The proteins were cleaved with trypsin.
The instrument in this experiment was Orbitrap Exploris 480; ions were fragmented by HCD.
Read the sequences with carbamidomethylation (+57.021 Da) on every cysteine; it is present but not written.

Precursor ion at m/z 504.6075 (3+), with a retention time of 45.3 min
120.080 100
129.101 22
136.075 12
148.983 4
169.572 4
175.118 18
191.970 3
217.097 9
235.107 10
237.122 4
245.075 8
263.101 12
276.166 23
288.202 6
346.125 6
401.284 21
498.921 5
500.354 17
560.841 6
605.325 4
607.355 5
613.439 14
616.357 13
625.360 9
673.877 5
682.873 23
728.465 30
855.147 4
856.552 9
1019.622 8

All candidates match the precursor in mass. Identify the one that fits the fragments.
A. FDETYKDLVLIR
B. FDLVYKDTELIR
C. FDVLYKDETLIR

Answer: A

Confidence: 99%
Fragment annotation: F immonium = 120.08, Y immonium = 136.08, y_1 = 175.12, a_2 = 235.11, internal DE = 245.08, b_2 = 263.10, y_2 = 288.20, internal DET = 346.13, y_3 = 401.28, y_4 = 500.35, y_9(2+) = 560.84, y_5 = 613.44, y_10-H2O(2+) = 616.36, y_10(2+) = 625.36, y_11(2+) = 682.87, y_6 = 728.47, y_7 = 856.55, y_8 = 1019.62